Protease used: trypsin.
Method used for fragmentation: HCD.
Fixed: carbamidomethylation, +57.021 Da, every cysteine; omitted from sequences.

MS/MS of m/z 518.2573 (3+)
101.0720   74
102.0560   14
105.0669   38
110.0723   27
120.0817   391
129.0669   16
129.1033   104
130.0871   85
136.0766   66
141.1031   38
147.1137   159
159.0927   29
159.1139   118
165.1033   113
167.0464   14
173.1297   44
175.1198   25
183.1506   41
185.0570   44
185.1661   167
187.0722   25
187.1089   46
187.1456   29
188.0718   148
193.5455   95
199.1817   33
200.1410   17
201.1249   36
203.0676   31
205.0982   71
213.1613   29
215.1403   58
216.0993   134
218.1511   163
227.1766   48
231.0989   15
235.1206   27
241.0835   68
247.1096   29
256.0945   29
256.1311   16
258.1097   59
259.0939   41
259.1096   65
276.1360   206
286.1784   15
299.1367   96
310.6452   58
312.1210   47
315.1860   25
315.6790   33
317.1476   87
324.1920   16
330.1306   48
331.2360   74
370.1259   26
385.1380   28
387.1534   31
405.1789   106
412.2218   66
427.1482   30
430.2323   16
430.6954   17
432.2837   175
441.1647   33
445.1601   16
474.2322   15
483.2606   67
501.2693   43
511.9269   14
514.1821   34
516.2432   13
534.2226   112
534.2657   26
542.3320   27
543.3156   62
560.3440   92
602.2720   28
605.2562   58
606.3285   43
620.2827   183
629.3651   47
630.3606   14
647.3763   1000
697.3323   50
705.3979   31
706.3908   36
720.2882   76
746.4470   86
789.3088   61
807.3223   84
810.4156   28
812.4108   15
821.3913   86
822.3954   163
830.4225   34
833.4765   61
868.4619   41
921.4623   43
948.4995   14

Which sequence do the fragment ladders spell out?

Precursor at m/z 518.2573 and 3+, hence neutral mass 1551.750 Da.

y series (read from the C-terminus; start 19.018, water plus a proton):
y1 147.1137: +128.0959 = K
y2 218.1511: +71.0374 = A
y3 331.2360: +113.0849 = L/I
y4 432.2837: +101.0477 = T
y5 560.3440: +128.0603 = Q
y6 647.3763: +87.0323 = S
y7 746.4470: +99.0707 = V
y8 833.4765: +87.0295 = S
y9 948.4995: +115.0230 = D
End of the y ladder to MH+: 604.26 = a gap that this step does not resolve

The b series is read from the N-terminus and starts from a proton (1.007):
b2 276.1360: +275.1287 = a gap (could be F + Q, or K + M(+15.99), in either order)
b3 405.1789: +129.0429 = E
b4 534.2226: +129.0437 = E
b5 605.2562: +71.0336 = A
b6 720.2882: +115.0320 = D
b7 807.3223: +87.0341 = S

Putting the steps together: (275.1287 Da)EEADSVSQTLAK. This is not a full sequence. Read L as L or I.

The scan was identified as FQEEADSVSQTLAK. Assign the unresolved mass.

Gap 275.1287 -> FQ (275.127)
Whole peptide: calculated 1551.742 Da, measured 1551.750.

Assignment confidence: almost certain, 99%
Matched peaks:
101.0720,imm(Q)
102.0560,imm(E)
120.0817,imm(F)
129.1033,y1-H2O
130.0871,y1-NH3
147.1137,y1
159.1139,internal SV-CO
185.0570,internal DS-H2O
187.0722,internal AD
187.1089,internal SV
187.1456,internal TL-CO
200.1410,y2-H2O
201.1249,y2-NH3
203.0676,internal DS
215.1403,internal TL
216.0993,internal SQ
218.1511,y2
231.0989,internal EE-CO
241.0835,internal EE-H2O
258.1097,internal QE
259.0939,internal EE
259.1096,b2-NH3
276.1360,b2
286.1784,internal TLA
299.1367,internal SQT-H2O
312.1210,internal EEA-H2O
315.1860,y6-H2O^2
315.6790,y6-NH3^2
317.1476,internal SQT
324.1920,y6^2
330.1306,internal EEA
331.2360,y3
387.1534,internal QEE
405.1789,b3
430.2323,internal SQTL
432.2837,y4
445.1601,internal EEAD
501.2693,y10-H2O^2
534.2226,b4
542.3320,y5-H2O
543.3156,y5-NH3
560.3440,y5
605.2562,b5
629.3651,y6-H2O
647.3763,y6
720.2882,b6
746.4470,y7
789.3088,b7-H2O
807.3223,b7
833.4765,y8
948.4995,y9